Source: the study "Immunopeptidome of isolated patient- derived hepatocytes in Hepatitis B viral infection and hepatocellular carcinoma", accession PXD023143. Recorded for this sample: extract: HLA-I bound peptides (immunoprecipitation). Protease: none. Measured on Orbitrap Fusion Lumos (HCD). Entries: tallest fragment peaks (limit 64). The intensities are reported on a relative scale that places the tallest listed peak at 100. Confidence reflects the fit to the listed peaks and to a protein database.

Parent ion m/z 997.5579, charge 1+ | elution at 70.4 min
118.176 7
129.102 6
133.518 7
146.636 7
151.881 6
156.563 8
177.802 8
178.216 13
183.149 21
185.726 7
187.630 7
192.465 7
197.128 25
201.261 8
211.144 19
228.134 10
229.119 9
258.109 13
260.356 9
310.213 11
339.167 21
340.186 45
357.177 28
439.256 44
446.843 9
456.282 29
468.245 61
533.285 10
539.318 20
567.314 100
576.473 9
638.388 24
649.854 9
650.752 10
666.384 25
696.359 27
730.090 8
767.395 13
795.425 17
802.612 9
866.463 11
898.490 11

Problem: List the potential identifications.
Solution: VPLEQVEAL
Est. probability: 99%

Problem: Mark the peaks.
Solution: 197.128 = b2 | 310.213 = b3 | 339.167 = int(EQV-H2O) | 340.186 = int(PLE) | 357.177 = int(EQV) | 439.256 = b4 | 468.245 = int(PLEQ) | 539.318 = a5 | 567.314 = b5 | 638.388 = a6 | 666.384 = b6 | 696.359 = int(PLEQVE) | 795.425 = b7 | 866.463 = b8 | 898.490 = y8

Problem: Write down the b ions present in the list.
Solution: b2, b3, b4, b5, b6, b7 and b8.

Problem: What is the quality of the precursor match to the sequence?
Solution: Computed m/z 997.5564, giving +1.5 ppm error.

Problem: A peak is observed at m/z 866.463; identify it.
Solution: The signal at m/z 866.463 corresponds to b8, namely the first 8 residues (VPLEQVEA), charge 1+.